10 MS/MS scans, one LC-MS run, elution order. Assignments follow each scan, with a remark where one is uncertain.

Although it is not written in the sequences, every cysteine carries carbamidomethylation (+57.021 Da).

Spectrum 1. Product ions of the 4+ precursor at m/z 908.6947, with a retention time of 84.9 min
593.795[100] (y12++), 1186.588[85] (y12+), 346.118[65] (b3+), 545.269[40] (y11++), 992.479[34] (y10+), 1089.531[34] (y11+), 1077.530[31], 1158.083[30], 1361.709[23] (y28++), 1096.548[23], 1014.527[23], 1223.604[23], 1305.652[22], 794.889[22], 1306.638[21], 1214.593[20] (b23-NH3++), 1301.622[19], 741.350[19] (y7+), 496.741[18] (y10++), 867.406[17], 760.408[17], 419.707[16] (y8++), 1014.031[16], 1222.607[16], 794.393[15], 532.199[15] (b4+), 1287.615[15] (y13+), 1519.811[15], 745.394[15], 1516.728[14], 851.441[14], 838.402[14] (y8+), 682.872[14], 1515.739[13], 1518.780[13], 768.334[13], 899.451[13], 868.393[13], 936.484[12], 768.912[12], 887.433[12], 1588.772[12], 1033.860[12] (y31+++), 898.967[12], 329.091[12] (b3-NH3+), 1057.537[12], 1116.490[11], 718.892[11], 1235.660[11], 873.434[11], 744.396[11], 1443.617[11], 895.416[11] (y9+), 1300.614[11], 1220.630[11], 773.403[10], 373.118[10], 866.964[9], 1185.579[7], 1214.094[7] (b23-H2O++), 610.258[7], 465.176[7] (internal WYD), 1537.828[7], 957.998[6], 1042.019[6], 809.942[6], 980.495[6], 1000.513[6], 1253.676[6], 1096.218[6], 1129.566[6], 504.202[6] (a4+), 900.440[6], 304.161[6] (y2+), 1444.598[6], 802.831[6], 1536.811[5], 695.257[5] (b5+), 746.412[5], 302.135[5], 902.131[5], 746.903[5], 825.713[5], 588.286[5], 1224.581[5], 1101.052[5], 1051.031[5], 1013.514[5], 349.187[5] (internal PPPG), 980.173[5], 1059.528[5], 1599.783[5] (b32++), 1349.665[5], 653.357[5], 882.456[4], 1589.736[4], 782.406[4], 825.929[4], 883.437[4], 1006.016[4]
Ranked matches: {"CGQWYDVPSVPTRPIPGPHGAATPPPGPPGGPEER picked at isotope +1": "highly likely"}
Matched intensity: 41% | Protein's organism: Nematostella vectensis

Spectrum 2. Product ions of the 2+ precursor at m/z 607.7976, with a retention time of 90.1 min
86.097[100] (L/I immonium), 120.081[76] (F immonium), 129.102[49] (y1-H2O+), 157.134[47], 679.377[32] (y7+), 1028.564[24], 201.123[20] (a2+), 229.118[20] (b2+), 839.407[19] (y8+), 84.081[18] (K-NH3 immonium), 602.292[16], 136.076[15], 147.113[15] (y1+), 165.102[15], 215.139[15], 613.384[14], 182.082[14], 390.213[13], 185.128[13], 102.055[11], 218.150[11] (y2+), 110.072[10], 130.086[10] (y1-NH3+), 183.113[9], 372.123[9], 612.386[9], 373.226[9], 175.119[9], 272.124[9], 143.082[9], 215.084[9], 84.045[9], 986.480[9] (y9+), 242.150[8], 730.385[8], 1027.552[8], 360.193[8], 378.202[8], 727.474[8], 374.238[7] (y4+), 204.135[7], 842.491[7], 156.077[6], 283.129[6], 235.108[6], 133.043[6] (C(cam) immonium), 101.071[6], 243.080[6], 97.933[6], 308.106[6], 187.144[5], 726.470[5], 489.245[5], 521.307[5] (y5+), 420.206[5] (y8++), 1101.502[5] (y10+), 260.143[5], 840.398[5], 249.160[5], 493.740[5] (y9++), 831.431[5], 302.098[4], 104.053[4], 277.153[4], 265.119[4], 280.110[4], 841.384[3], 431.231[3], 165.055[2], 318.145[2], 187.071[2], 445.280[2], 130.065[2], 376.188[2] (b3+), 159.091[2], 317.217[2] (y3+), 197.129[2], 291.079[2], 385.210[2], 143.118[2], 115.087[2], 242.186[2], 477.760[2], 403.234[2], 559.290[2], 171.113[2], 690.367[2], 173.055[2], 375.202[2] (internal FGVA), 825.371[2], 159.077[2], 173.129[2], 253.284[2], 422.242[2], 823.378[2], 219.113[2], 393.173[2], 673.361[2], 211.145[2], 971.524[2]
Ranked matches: {"LDFCGTFGVAK": "almost certain"}
Matched intensity: 45%

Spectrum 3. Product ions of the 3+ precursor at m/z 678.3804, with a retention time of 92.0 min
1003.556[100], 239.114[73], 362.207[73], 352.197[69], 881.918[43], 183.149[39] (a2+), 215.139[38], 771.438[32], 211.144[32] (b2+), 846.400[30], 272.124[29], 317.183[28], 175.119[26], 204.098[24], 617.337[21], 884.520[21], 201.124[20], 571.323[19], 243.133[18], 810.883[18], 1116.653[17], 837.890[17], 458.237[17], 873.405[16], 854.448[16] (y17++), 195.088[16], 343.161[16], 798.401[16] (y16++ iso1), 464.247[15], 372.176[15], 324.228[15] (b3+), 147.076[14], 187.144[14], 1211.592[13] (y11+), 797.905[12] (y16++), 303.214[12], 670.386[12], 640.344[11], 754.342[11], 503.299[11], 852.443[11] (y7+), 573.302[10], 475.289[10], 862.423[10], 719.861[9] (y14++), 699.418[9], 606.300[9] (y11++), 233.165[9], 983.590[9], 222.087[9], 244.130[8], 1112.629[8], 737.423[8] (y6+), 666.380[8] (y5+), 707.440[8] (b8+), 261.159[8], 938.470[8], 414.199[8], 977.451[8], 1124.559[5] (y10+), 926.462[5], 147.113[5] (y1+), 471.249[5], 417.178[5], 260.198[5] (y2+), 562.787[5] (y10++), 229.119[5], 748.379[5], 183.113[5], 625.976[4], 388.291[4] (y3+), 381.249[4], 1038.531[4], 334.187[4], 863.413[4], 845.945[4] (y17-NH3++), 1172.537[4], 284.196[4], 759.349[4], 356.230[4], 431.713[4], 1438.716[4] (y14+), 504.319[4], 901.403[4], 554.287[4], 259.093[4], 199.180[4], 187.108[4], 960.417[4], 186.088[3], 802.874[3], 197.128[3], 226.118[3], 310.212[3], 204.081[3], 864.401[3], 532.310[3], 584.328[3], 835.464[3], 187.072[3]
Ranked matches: {"IPIIGVGGISSGQDAYDKIK picked at isotope +2": "almost certain"}
Matched intensity: 17% | Protein's organism: Nematostella vectensis

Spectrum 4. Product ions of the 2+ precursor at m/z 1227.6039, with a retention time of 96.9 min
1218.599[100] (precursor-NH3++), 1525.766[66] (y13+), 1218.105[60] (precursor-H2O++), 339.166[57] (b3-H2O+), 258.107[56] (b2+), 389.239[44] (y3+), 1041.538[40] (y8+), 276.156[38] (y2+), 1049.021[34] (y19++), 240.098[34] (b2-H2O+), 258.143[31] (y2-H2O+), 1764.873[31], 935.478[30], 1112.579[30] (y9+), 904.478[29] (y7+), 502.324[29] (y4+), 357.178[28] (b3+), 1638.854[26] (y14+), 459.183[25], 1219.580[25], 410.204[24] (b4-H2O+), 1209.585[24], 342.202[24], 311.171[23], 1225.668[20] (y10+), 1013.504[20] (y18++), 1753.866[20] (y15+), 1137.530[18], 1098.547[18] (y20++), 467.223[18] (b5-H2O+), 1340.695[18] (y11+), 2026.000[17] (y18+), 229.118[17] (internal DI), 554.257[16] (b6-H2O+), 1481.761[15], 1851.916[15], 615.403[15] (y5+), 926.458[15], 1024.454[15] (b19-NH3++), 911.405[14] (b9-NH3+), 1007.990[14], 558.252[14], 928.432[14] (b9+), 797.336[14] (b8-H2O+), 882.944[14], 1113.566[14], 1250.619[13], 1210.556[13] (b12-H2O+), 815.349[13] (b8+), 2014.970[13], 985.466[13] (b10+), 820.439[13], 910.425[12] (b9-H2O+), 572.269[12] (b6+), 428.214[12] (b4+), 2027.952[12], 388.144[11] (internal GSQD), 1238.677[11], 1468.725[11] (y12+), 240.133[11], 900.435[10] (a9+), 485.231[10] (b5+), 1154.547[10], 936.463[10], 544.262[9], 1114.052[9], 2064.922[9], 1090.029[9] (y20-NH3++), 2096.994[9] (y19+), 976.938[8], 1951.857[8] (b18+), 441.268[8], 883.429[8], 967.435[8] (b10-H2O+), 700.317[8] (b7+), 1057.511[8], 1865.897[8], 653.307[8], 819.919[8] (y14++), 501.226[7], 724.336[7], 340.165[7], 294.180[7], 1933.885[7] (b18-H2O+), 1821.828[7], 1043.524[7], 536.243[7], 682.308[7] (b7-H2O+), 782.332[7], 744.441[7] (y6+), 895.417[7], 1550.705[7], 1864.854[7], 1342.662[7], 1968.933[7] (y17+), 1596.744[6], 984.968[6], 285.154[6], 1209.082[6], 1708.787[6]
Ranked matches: {"EQVAGSQDIGQDLAHCELLIEK picked at isotope +1": "almost certain"}
Matched intensity: 66% | Protein's organism: Nematostella vectensis

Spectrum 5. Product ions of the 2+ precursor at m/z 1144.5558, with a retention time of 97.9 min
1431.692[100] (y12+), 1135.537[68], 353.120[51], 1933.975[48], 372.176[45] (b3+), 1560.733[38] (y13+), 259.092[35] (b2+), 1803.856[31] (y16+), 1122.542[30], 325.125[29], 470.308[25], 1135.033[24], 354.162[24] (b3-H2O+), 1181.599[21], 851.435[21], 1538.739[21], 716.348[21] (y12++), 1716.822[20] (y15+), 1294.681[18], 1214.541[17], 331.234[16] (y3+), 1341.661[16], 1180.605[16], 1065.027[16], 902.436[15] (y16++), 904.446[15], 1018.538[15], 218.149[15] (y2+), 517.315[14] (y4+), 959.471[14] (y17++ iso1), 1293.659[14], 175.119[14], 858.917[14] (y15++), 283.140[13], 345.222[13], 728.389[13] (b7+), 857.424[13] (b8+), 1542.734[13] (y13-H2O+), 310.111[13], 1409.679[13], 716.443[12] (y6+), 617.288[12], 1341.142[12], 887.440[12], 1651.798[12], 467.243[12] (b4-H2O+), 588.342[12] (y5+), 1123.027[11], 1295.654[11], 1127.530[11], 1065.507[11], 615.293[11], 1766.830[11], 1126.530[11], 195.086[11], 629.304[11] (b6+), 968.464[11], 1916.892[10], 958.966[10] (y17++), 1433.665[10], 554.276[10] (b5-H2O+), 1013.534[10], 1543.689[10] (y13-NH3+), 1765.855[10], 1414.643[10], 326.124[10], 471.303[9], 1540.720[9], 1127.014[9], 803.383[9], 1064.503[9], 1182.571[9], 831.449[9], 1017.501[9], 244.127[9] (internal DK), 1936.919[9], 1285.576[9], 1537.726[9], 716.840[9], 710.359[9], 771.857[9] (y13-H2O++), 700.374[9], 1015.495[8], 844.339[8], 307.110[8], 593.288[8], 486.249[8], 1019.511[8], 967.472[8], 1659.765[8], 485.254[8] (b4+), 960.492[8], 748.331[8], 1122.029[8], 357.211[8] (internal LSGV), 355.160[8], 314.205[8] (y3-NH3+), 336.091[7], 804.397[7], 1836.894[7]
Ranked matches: {"EELLSGVEPMNEEDKAWLAK": "almost certain"}
Matched intensity: 36% | Protein's organism: Nematostella vectensis

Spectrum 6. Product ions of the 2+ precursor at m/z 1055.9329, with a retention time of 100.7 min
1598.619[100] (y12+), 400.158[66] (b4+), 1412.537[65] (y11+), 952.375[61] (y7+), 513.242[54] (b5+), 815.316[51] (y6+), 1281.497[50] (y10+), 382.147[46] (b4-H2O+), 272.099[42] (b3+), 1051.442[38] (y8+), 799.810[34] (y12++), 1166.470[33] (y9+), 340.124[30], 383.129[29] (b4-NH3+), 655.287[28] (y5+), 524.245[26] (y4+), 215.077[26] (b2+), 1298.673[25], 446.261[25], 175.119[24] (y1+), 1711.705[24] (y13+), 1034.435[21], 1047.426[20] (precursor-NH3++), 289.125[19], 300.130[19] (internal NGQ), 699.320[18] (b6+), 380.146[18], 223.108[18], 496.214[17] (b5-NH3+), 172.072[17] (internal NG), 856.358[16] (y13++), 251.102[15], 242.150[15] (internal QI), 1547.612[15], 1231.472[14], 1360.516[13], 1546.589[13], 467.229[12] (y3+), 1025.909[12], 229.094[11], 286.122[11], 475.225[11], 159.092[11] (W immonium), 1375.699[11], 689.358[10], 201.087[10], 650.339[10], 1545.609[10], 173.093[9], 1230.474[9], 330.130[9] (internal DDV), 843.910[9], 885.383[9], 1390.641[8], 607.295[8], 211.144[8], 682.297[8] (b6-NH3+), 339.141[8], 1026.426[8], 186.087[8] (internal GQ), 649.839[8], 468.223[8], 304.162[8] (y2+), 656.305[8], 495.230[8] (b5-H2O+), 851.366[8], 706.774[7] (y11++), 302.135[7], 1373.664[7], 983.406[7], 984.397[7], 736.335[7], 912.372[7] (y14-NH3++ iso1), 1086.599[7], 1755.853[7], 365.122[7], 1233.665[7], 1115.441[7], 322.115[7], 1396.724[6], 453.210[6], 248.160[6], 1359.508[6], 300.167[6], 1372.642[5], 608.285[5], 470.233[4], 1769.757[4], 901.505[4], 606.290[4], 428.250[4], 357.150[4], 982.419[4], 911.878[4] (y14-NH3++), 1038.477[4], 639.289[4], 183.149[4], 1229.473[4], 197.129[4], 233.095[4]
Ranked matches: {"[Carbamyl]-GNGQIWMDDVHCMGYER": "more likely than not"}

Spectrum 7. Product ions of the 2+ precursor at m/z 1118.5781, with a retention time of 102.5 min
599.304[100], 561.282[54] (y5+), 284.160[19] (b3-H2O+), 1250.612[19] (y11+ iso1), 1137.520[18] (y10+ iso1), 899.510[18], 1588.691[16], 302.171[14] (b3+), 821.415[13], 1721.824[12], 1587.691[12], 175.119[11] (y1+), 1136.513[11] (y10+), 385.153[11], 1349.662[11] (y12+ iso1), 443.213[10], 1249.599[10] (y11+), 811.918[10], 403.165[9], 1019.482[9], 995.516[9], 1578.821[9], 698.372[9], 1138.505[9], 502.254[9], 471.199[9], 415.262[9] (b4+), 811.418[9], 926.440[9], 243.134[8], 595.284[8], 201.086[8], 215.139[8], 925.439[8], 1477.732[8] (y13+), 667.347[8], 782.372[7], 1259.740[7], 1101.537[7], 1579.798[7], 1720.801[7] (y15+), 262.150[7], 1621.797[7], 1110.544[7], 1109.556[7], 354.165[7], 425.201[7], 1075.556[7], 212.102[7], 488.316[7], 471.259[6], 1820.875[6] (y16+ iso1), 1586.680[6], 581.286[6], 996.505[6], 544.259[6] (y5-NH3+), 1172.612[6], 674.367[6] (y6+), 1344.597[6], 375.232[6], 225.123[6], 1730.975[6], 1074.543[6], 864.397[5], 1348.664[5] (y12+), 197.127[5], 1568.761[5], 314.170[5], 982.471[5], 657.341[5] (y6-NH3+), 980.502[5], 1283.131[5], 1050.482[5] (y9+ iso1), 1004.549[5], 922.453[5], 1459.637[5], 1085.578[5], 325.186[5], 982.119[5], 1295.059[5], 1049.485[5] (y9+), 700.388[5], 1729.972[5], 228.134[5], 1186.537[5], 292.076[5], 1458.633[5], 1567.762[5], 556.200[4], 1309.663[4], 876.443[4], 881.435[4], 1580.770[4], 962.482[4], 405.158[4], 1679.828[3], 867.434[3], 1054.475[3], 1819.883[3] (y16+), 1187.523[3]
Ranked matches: {"STIIVDQQ[Deamidated]VLSCNTLPSAMR picked at isotope +2": "about even", "STIIVDQQVLSCNTLPSAMR picked at isotope +3": "less likely", "STIIVDQ[Deamidated]QVLSCNTLPSAMR picked at isotope +2": "less likely"}
The 1 Da shift has two readings: isotope or deamidation.
Protein's organism: Nematostella vectensis

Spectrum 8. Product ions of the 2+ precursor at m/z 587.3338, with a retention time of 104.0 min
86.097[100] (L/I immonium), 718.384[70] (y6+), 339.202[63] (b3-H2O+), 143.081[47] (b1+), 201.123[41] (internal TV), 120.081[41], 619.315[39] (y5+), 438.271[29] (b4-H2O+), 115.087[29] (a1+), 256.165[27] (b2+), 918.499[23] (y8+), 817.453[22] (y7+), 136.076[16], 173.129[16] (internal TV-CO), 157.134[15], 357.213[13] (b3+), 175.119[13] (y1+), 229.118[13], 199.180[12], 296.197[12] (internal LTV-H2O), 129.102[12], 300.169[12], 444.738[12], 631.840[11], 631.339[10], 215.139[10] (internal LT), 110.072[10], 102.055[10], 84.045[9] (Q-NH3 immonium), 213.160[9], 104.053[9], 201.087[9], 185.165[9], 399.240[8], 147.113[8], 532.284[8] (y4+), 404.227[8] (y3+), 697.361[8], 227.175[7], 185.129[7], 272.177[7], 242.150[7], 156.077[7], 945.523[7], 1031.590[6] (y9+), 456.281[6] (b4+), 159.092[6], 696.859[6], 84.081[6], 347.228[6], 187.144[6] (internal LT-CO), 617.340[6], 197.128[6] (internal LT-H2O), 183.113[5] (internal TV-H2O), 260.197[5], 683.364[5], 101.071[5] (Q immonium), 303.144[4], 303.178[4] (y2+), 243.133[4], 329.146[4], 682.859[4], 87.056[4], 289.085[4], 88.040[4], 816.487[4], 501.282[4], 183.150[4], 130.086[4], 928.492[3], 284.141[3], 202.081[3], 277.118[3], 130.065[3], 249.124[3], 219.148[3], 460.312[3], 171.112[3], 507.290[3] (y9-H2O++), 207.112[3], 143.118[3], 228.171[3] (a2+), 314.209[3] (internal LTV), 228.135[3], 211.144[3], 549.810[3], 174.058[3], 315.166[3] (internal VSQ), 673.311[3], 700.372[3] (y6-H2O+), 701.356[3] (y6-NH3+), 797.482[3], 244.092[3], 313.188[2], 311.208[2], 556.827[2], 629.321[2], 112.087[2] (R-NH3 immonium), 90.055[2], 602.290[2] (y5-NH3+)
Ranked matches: {"[Carbamyl]-VLTVVSQTQR": "highly likely"}
Matched intensity: 60% | Protein's organism: Nematostella vectensis

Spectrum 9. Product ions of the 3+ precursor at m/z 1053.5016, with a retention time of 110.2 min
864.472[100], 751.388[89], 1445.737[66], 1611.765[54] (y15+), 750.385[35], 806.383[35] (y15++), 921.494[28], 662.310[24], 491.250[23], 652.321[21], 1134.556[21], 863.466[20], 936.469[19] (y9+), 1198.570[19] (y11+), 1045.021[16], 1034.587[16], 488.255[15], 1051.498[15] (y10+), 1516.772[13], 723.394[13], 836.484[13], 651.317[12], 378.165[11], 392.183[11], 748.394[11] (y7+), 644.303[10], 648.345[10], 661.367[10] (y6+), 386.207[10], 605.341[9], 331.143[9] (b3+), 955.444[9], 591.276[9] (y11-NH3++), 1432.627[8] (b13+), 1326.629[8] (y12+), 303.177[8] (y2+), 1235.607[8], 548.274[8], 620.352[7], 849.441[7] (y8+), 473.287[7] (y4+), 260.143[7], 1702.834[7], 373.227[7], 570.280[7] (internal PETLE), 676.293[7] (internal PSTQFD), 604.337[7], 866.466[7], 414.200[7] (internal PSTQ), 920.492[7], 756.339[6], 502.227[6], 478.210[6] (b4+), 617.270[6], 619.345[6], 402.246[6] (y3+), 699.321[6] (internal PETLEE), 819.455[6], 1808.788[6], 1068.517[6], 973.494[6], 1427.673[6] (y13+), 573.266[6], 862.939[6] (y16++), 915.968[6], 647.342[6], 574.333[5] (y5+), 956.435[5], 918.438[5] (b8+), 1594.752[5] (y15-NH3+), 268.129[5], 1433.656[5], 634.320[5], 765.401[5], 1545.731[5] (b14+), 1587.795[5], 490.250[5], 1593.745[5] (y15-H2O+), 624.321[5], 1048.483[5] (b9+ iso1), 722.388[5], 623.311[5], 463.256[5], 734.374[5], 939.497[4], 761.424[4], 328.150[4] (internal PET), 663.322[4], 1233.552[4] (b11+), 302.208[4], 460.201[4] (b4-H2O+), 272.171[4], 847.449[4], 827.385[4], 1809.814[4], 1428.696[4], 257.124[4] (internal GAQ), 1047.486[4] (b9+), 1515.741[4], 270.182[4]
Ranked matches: {"QAMFPETLEEGAQIPSTQFDSTSSTAVQR picked at isotope +2": "almost certain"}
Matched intensity: 28% | Protein's organism: Nematostella vectensis

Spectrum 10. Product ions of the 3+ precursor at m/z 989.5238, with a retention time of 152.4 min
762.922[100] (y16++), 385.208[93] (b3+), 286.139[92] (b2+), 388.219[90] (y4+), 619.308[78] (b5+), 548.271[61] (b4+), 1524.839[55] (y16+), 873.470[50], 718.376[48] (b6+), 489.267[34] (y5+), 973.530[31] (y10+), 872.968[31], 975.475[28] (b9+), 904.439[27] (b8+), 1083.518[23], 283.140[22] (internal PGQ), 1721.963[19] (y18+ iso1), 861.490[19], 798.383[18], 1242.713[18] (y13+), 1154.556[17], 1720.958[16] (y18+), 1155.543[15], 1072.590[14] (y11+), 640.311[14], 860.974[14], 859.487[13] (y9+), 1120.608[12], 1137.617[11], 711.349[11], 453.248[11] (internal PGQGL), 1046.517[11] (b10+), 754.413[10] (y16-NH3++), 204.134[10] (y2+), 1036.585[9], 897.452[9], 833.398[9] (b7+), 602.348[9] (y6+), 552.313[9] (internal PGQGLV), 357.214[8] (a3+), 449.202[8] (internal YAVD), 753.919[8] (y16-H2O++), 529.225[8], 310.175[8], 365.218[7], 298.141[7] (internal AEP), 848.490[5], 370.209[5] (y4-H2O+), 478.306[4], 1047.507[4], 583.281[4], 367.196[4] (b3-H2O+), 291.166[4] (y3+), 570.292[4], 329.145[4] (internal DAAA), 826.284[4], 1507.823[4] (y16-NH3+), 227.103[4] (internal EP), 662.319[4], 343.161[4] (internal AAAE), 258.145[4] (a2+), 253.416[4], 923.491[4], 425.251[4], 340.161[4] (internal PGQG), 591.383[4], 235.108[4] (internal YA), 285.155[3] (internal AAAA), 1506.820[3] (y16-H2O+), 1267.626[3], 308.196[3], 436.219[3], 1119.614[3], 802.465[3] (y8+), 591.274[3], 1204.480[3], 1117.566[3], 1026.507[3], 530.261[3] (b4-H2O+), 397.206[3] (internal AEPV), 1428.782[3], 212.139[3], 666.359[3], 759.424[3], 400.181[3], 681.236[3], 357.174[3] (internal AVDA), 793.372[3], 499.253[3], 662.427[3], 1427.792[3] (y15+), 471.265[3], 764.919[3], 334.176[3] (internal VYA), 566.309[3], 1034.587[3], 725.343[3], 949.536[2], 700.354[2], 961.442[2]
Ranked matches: {"[Carbamyl]-ELVYAVDAAAAEPVPGQGLVNGSLLTPSGK": "highly likely"}
Matched intensity: 72% | Protein's organism: Nematostella vectensis

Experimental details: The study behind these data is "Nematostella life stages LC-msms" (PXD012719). Biological source: Nematostella vectensis. The peptides come from proteins digested with trypsin. Tandem mass spectra were obtained on Q Exactive by means of HCD fragmentation.